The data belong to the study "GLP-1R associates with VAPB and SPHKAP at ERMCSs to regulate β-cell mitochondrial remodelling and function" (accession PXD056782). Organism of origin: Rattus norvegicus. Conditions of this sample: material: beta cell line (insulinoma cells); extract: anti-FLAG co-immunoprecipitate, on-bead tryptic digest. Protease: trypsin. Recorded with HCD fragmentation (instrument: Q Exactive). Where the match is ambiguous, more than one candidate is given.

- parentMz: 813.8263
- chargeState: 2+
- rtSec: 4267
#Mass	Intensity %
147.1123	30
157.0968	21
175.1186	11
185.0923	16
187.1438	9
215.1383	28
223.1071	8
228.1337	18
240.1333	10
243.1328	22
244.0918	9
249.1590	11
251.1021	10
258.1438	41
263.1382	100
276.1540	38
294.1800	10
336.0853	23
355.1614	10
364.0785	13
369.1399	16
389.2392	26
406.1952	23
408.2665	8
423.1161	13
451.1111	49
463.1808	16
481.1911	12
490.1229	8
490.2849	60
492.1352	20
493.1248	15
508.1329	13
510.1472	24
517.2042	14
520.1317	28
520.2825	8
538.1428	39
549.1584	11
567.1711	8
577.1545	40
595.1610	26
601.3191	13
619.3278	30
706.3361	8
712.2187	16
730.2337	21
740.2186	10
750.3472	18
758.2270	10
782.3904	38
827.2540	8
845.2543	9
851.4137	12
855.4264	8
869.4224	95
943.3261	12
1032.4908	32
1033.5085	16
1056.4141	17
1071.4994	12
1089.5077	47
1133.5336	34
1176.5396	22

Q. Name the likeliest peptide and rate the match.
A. SPC[Trioxidation]DSGYSYETIEK (0.90)

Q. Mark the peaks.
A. 147.1123 is y1, 157.0968 is a2, 185.0923 is b2, 187.1438 is int. TI-CO, 215.1383 is int. TI, 223.1071 is int. YS-CO, 243.1328 is int. IE, 251.1021 is int. YS, 258.1438 is y2-H2O, 276.1540 is y2, 336.0853 is b3, 364.0785 is int. PC[Trioxidation]D, 389.2392 is y3, 423.1161 is a4, 451.1111 is b4, 481.1911 is int. SYET, 490.2849 is y4, 508.1329 is int. PC[Trioxidation]DSG, 510.1472 is a5, 520.1317 is b5-H2O, 538.1428 is b5, 567.1711 is a6, 577.1545 is b6-H2O, 595.1610 is b6, 601.3191 is y5-H2O, 619.3278 is y5, 730.2337 is a7, 740.2186 is b7-H2O, 758.2270 is b7, 782.3904 is y6, 827.2540 is b8-H2O, 845.2543 is b8, 851.4137 is y7-H2O, 869.4224 is y7, 1032.4908 is y8, 1071.4994 is y9-H2O, 1089.5077 is y9, 1176.5396 is y10

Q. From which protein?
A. Microtubule-associated protein 1B (Map1b, P15205), residues 1908 to 1921.

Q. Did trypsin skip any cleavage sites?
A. Zero.

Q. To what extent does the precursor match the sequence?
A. The computed m/z is 813.8274; the error is therefore -1.4 ppm.